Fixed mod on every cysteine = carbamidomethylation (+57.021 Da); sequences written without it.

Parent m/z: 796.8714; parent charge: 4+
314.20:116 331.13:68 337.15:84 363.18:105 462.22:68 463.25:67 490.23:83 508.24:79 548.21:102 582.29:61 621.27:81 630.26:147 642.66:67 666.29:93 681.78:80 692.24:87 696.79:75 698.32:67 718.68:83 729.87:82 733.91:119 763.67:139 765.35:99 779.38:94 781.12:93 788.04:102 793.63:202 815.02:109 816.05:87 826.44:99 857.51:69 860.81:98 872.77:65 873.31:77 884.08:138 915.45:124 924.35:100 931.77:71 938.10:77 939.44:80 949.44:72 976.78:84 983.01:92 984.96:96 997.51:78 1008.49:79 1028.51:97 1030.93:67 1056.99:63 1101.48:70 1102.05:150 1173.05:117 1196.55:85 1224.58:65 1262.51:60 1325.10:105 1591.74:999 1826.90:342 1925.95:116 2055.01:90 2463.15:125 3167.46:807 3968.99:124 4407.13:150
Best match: EKDYWTCFEVNEKEEAERPLHFAEK 90%
Backbone bonds with an ion: 6 of 24 | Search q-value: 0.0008 | Organism: Mus musculus | Observed mass: 3183.456 Da | Residues whose order the peaks leave open: E1-D3, Y4-W5, C7-F8, N11-K25
Interpreted peaks: 1826.90 [y15]; 1925.95 [y16 +V]; 642.66 [y16(3+)]; 2055.01 [y17 +E]; 788.04 [y19(3+) +CF]; 2463.15 [y20 +T]; 938.10 [y22(3+) +YW]; 630.26 [b9(2+)]; 1173.05 [y19-NH3(2+)]

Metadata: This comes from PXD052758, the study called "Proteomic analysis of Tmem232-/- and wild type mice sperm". Sample from Mus musculus. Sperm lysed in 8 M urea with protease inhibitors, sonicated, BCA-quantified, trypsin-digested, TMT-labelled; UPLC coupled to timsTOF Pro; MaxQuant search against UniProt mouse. Sample conditions: material: sperm from caudal epididymis; time: 8 weeks old; multiplexed genotypes: Tmem232 knockout and wild type. Proteins were digested with trypsin. MS used: timsTOF Pro. Where isotope peaks gave a fragment's charge, it was converted to its singly charged m/z.